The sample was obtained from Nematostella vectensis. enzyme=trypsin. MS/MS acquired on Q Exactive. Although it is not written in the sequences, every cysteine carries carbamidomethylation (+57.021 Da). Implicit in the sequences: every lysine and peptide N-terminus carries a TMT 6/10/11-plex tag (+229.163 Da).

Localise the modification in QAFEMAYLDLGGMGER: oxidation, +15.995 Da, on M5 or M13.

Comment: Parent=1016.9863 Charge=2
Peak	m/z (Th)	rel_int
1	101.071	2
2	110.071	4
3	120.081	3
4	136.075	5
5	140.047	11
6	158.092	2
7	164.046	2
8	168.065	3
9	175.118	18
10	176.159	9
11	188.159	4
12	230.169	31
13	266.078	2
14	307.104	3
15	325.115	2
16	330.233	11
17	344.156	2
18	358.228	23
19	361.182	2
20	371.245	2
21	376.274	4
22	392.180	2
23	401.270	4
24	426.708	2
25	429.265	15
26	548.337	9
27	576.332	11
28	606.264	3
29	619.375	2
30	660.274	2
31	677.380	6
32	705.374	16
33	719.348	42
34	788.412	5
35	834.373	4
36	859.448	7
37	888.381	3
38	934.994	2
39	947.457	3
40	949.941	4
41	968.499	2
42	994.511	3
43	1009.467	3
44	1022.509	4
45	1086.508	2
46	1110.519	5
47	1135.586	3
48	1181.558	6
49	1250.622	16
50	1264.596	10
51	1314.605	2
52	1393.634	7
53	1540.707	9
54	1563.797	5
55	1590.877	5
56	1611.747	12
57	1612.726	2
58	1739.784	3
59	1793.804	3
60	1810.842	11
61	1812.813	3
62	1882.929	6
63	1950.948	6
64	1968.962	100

The modified residue is M5: QAFEM[Oxidation]AYLDLGGMGER. Compatible with y7 at 719.348, y10 at 1110.519 and y11 at 1181.558: M5. Not compatible: M13.

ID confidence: 99%
Marked peaks: imm. Q 101.07 | imm. F 120.08 | imm. Y 136.08 | y1-NH3 158.09 | y1 175.12 | tag ion 230.17 | a1 330.23 | y3-NH3 344.16 | b1 358.23 | y3 361.18 | internal YLD 392.18 | a2 401.27 | b2 429.27 | a3 548.34 | b3 576.33 | y6 606.26 | a4 677.38 | b4 705.37 | y7 719.35 | b5-CH4SO 788.41 | y8 834.37 | b6-CH4SO 859.45 | y9 947.46 | b7-CH4SO 1022.51 | b7 1086.51 | y10 1110.52 | y11 1181.56 | b9-CH4SO 1250.62 | y12-CH4SO 1264.60 | y13-CH4SO 1393.63 | y14-CH4SO 1540.71 | y15-CH4SO 1611.75